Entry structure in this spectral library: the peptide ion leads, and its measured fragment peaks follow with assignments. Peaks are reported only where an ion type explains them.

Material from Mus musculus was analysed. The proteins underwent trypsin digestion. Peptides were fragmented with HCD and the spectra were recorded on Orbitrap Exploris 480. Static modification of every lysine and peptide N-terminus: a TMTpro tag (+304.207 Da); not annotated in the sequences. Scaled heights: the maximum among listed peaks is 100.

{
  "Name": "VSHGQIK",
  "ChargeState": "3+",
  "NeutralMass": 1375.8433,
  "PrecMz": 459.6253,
  "mzs": [282.122, 305.216, 314.694, 343.204, 404.286, 407.234, 451.323, 473.307, 491.318, 564.408, 685.399, 692.467],
  "intensities": [9, 34, 11, 38, 14, 22, 100, 10, 73, 37, 9, 7],
  "ann": ["SHG internal", "tag ion", "b3^2+", "b4^2+", "b1", "b5^2+", "y1", "b2-H2O", "b2", "y2", "b4", "y3"]
}
Assignment confidence: 98%